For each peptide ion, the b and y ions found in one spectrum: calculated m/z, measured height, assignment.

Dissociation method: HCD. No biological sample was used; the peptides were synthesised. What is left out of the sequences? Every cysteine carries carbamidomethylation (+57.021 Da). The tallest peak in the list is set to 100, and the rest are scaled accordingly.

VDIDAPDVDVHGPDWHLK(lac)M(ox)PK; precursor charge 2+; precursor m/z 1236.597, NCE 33
147.113 : 20 y1
215.103 : 65 b2
244.166 : 100 y2
328.187 : 15 b3
391.201 : 34 y3
443.214 : 75 b4
514.251 : 20 b5
591.317 : 25 y4
825.399 : 16 b8
841.460 : 17 y6
884.900 : 19 b16²⁺
941.442 : 21 b17²⁺
979.975 : 18 y16²⁺
1027.539 : 24 y7
1041.500 : 44 b18²⁺
1296.641 : 33 y10
1433.699 : 24 y11
1445.654 : 19 b14
1532.768 : 19 y12

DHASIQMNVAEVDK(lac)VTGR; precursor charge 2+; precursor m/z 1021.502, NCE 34
175.119 : 44 y1
253.093 : 100 b2
324.130 : 64 b3
333.188 : 9 y3
411.162 : 43 b4
632.373 : 48 y5
652.305 : 16 b6
747.400 : 11 y6
846.468 : 10 y7
975.511 : 11 y8
1046.548 : 41 y9
1145.616 : 16 y10
1259.659 : 29 y11
1390.699 : 23 y12
1518.758 : 29 y13
1631.842 : 15 y14
1718.874 : 25 y15
1789.911 : 15 y16

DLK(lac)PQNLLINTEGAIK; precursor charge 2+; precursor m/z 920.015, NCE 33
147.113 : 18 y1
229.118 : 16 b2
260.197 : 10 y2
331.234 : 4 y3
388.255 : 16 y4
429.234 : 68 b3
517.298 : 6 y5
618.346 : 16 y6
705.901 : 17 y13²⁺
732.389 : 40 y7
805.959 : 5 y14²⁺
845.473 : 43 y8
881.473 : 4 b7
958.557 : 35 y9
1071.641 : 14 y10
1185.684 : 30 y11
1313.742 : 5 y12
1410.795 : 100 y13

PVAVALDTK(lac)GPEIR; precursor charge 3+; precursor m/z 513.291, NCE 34
175.119 : 14 y1
197.128 : 13 b2
209.126 : 1 y3²⁺
257.653 : 9 y4²⁺
268.166 : 25 b3
286.164 : 2 y5²⁺
288.203 : 32 y2
367.234 : 17 b4
386.222 : 4 y6²⁺
417.246 : 8 y3
436.745 : 1 y7²⁺
438.271 : 24 b5
514.298 : 55 y4
551.355 : 9 b6
571.320 : 100 y5
666.382 : 10 b7
767.430 : 4 b8
771.436 : 21 y6
872.484 : 8 y7
987.511 : 5 y8
1100.595 : 1 y9
1171.632 : 1 y10

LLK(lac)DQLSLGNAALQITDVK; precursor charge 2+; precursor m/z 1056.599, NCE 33
147.113 : 43 y1
227.175 : 10 b2
246.181 : 51 y2
361.208 : 21 y3
427.292 : 57 b3
462.256 : 51 y4
542.318 : 24 b4
575.340 : 60 y5
670.377 : 21 b5
703.398 : 51 y6
783.461 : 14 b6
816.483 : 33 y7
887.520 : 31 y8
958.557 : 27 y9
1072.600 : 28 y10
1129.621 : 100 y11
1242.705 : 42 y12
1329.737 : 85 y13
1442.821 : 28 y14
1685.907 : 16 y16

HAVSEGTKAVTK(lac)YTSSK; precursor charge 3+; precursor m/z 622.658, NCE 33
147.113 : 27 y1
161.092 : 4 y3²⁺
209.103 : 100 b2
234.145 : 29 y2
308.172 : 23 b3
321.177 : 24 y3
395.204 : 7 b4
422.225 : 32 y4
441.227 : 46 b9²⁺
490.762 : 14 b10²⁺
524.246 : 13 b5
581.268 : 11 b6
585.288 : 27 y5
592.830 : 13 y10²⁺
671.864 : 6 y12²⁺
682.315 : 29 b7
779.902 : 26 y14²⁺
785.404 : 23 y6
810.410 : 8 b8
829.436 : 40 y15²⁺
864.954 : 35 y16²⁺
881.448 : 8 b9
886.452 : 83 y7
985.520 : 57 y8
1056.557 : 56 y9
1184.652 : 8 y10

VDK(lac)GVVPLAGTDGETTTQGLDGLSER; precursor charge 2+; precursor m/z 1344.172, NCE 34
175.119 : 20 y1
391.194 : 15 y3
415.219 : 27 b3
472.240 : 80 b4
561.299 : 100 y5
571.309 : 94 b5
670.377 : 22 b6
676.326 : 19 y6
846.432 : 24 y8
974.490 : 13 y9
1009.487 : 12 y20²⁺
1075.538 : 11 y10
1176.585 : 13 y11
1277.633 : 25 y12
1463.697 : 31 y14
1578.724 : 8 y15
1736.793 : 25 y17
1807.830 : 8 y18

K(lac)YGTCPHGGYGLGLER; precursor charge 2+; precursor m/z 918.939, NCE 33
175.119 : 17 y1
304.162 : 4 y2
364.187 : 18 b2
417.246 : 3 y3
421.208 : 13 b3
474.267 : 10 y4
522.256 : 6 b4
529.773 : 19 y10²⁺
578.299 : 12 y11²⁺
587.351 : 4 y5
644.373 : 11 y6
737.349 : 4 y14²⁺
807.436 : 9 y7
864.457 : 17 y8
921.479 : 56 y9
973.420 : 7 b8
1030.441 : 3 b9
1058.538 : 23 y10
1155.591 : 100 y11
1420.631 : 3 b13
1473.690 : 6 y14

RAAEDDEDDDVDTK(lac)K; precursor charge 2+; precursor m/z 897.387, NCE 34
147.113 : 23 y1
228.146 : 4 b2
299.183 : 3 b3
347.229 : 63 y2
428.225 : 12 b4
448.277 : 55 y3
451.678 : 1 b8²⁺
509.191 : 2 b9²⁺
543.252 : 36 b5
563.304 : 23 y4
566.705 : 7 b10²⁺
616.239 : 1 b11²⁺
658.279 : 42 b6
662.372 : 23 y5
673.753 : 1 b12²⁺
724.276 : 1 b13²⁺
777.399 : 14 y6
787.322 : 14 b7
892.426 : 9 y7
902.349 : 30 b8
1007.453 : 4 y8
1017.376 : 37 b9
1132.402 : 100 b10
1136.495 : 7 y9
1231.471 : 23 b11
1251.522 : 10 y10
1346.498 : 86 b12
1366.549 : 4 y11
1447.546 : 33 b13
1637.666 : 3 y14
1647.662 : 12 b14

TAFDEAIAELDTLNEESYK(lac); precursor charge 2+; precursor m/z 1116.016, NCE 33
173.092 : 90 b2
320.160 : 18 b3
435.187 : 52 b4
564.230 : 16 b5
635.267 : 50 b6
727.314 : 51 y5
748.351 : 8 b7
819.388 : 5 b8
841.357 : 100 y6
948.431 : 6 b9
954.441 : 33 y7
1055.489 : 68 y8
1170.516 : 64 y9
1283.600 : 45 y10
1412.643 : 58 y11
1483.680 : 97 y12
1596.764 : 27 y13
1667.801 : 9 y14